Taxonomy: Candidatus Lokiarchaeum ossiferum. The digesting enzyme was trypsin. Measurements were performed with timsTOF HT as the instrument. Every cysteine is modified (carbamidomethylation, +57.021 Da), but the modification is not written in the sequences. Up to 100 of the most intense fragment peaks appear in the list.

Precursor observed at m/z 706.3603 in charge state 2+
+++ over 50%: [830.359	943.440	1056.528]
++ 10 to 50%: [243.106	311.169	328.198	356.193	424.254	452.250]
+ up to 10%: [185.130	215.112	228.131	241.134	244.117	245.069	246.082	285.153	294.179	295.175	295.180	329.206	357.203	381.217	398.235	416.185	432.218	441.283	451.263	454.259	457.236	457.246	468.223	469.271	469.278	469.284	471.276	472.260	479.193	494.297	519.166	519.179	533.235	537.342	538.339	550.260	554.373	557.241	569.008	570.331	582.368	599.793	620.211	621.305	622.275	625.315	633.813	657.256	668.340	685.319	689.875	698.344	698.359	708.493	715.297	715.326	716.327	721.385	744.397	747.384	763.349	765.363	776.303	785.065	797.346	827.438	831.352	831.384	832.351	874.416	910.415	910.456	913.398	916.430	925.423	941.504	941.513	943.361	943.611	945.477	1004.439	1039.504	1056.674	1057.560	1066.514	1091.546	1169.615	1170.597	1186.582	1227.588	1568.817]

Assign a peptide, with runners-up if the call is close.
- AGNIILDEEYFK: 0.99

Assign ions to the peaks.
294.179 = y2 | 457.246 = y3 | 715.326 = y5 | 830.359 = y6 | 943.440 = y7 | 1056.528 = y8 | 1169.615 = y9 | 243.106 = b3 | 356.193 = b4 | 469.278 = b5 | 582.368 = b6 | 925.423 = y7-H2O | 1039.504 = y8-NH3 | 633.813 = y10-NH3++ | 451.263 = b5-H2O | 452.250 = b5-NH3 | 215.112 = a3 | 328.198 = a4 | 441.283 = a5

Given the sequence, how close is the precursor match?
The error is +2.1 ppm relative to the theoretical m/z of 706.3588.